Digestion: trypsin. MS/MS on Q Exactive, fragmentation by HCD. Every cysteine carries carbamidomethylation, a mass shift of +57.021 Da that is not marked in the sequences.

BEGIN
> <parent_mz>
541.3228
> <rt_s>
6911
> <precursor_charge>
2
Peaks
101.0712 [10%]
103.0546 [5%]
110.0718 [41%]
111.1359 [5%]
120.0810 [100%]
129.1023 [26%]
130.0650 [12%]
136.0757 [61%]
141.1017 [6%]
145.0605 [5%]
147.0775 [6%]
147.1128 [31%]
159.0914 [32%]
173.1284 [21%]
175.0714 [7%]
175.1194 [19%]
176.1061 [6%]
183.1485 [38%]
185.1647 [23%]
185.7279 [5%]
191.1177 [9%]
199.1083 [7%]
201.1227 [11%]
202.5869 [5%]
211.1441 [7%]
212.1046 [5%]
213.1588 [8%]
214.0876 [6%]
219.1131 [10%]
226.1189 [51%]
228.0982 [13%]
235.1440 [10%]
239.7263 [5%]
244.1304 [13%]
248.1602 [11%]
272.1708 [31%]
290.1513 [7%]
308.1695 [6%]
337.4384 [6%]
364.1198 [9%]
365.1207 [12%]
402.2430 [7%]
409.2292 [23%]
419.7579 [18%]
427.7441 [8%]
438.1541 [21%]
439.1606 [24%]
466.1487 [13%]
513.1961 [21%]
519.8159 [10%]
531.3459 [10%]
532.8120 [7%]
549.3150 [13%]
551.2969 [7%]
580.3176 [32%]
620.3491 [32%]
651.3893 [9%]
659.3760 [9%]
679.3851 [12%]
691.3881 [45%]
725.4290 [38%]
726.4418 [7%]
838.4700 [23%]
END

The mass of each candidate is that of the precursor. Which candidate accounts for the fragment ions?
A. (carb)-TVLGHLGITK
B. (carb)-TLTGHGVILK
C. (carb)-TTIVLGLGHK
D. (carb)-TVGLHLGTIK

(A)
Match counts for b and y ions: 8 for A, 2 for B, 2 for C and 6 for D.

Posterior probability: 90%
Matched peaks: 110.0718: immonium H, 129.1023: y1-18, 145.0605: b1, 147.1128: y1, 226.1189: b2-18, 244.1304: b2, 248.1602: y2, 308.1695: int LGH, 419.7579: y8(2+), 531.3459: y5, 532.8120: parent-17(2+), 551.2969: b5, 651.3893: y6-17, 725.4290: y7